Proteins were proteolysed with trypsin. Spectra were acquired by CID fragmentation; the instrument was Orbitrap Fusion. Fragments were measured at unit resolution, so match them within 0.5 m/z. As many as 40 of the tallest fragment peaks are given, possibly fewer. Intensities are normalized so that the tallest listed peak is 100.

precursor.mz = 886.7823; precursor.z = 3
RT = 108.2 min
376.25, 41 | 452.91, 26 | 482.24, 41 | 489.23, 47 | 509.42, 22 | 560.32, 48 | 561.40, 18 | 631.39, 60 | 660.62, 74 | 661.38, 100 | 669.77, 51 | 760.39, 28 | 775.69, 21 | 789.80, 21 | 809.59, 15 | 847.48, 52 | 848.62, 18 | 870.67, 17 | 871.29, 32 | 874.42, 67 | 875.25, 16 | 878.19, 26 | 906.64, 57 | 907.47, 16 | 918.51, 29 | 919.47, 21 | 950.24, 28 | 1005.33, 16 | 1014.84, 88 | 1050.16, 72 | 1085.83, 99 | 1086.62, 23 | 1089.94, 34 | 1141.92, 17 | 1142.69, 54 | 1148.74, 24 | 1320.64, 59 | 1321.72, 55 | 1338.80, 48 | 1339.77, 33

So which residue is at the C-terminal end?
Lysine (K).

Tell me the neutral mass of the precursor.
A neutral mass of 2657.325 Da follows from (m/z − 1.00728) × 3.

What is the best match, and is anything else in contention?
[+229.1629]-DHPPVELMGDPC[+57.0215]YASEAALK[+229.1629]
Confidence: confident
Other candidates: -

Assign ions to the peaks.
m/z 376.25: y1
m/z 452.91: b6^2+
m/z 482.24: b2
m/z 489.23: y2
m/z 509.42: b7^2+
m/z 560.32: y3
m/z 561.40: y3 isotope
m/z 631.39: y4
m/z 660.62: b10^2+
m/z 669.77: y10^2+
m/z 760.39: y5
m/z 789.80: b12^2+
m/z 847.48: y6
m/z 848.62: y6 isotope
m/z 871.29: b13^2+
m/z 878.19: y14^2+
m/z 906.64: b14^2+
m/z 918.51: y7
m/z 919.47: y7 isotope
m/z 950.24: b15^2+
m/z 1005.33: b16-18^2+
m/z 1014.84: b16^2+
m/z 1050.16: b17^2+
m/z 1085.83: b18^2+
m/z 1141.92: b19^2+
m/z 1148.74: y19-18^2+ or b8
m/z 1320.64: b10
m/z 1321.72: b10 isotope
m/z 1338.80: y10
m/z 1339.77: y10 isotope

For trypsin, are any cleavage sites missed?
No site was missed.

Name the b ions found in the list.
b2, b6, b7, b10, b12, b13, b14, b15, b16, b17, b18 and b19.